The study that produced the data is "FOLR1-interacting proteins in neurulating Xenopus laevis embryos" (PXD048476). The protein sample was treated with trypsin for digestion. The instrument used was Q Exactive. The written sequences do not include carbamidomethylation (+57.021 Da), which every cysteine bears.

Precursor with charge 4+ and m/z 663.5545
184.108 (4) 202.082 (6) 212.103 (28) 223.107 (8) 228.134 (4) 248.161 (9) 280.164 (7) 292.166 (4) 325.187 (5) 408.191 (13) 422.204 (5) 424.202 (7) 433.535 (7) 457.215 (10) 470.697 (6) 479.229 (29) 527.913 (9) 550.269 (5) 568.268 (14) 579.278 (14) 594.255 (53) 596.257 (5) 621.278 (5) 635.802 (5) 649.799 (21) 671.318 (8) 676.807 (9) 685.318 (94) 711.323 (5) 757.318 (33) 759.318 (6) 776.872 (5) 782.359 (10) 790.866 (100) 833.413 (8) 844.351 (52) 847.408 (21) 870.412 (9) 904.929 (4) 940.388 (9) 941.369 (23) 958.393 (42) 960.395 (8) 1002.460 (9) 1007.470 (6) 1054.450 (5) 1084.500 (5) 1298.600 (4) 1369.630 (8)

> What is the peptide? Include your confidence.
KYSAEPGHHQYAPNINSYDACTK
Probability correct: 0.99
Could also be: none

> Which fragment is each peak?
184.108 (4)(int. PN-CO) 202.082 (6)(int. NS) 212.103 (28)(int. PN) 223.107 (8)(unassigned) 228.134 (4)(int. NI) 248.161 (9)(y2) 280.164 (7)(unassigned) 292.166 (4)(b2) 325.187 (5)(int. PNI) 408.191 (13)(y3) 422.204 (5)(unassigned) 424.202 (7)(unassigned) 433.535 (7)(b11^3) 457.215 (10)(b12^3) 470.697 (6)(y8-H2O^2) 479.229 (29)(y4) 527.913 (9)(unassigned) 550.269 (5)(unassigned) 568.268 (14)(b10^2) 579.278 (14)(b5) 594.255 (53)(y5) 596.257 (5)(unassigned) 621.278 (5)(unassigned) 635.802 (5)(unassigned) 649.799 (21)(b11^2) 671.318 (8)(unassigned) 676.807 (9)(b12-NH3^2) 685.318 (94)(b12^2) 711.323 (5)(unassigned) 757.318 (33)(y6) 759.318 (6)(unassigned) 776.872 (5)(unassigned) 782.359 (10)(b14-NH3^2) 790.866 (100)(b14^2) 833.413 (8)(unassigned) 844.351 (52)(y7) 847.408 (21)(b15^2) 870.412 (9)(b8) 904.929 (4)(unassigned) 940.388 (9)(y8-H2O) 941.369 (23)(y8-NH3) 958.393 (42)(y8) 960.395 (8)(unassigned) 1002.460 (9)(unassigned) 1007.470 (6)(b9) 1054.450 (5)(y9-NH3) 1084.500 (5)(unassigned) 1298.600 (4)(b11) 1369.630 (8)(b12)

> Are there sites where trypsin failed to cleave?
Missed cleavage count: 1; located after K1.

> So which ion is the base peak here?
Ion b14^2 is the peak at m/z 790.866: the first 14 residues (KYSAEPGHHQYAPN), charge 2+.

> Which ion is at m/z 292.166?
Peak m/z 292.166 -> b2: the first 2 residues (KY), charge 1+.

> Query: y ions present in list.
y2, y3, y4, y5, y6, y7 and y8.